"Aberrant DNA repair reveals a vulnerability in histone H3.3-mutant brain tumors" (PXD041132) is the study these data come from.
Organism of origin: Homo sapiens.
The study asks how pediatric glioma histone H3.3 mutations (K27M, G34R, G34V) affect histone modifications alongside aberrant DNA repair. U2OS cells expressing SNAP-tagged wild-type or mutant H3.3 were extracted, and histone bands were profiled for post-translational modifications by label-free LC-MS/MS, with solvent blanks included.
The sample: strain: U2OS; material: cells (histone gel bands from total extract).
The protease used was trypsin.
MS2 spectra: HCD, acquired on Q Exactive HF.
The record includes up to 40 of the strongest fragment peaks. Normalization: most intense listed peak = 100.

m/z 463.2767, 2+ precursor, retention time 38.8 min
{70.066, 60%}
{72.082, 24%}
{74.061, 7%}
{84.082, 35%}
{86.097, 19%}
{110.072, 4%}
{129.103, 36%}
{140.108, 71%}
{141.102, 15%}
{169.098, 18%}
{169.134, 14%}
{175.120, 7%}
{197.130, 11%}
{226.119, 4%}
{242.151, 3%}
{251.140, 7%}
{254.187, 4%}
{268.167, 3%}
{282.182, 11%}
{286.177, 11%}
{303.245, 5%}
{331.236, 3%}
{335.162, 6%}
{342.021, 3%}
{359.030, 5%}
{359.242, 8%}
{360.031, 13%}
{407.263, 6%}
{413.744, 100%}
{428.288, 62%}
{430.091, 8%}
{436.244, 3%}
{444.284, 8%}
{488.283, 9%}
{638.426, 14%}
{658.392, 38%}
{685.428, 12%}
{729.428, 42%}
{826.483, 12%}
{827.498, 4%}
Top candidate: VPAGLEK[Propionyl]R
Reliability: probable, 90%
PTMs: propionylation on K7
Formula: C41H72N12O12
Calculated monoisotopic mass: 924.5393 Da
Error: -0.5 ppm
Observed mass: 924.539 Da
Assignments:
- y7(2+), 413.744
- immonium P, 70.066
- y6, 729.428
- y5, 658.392
- immonium V, 72.082
- immonium L/I, 86.097
- internal PA, 169.098
- internal PA-28, 141.102
- a2, 169.134
- y7, 826.483
- b2, 197.130
- y3, 488.283
- y2, 359.242
- y1, 175.120
- internal PAG, 226.119
- b3, 268.167
- internal AGL, 242.151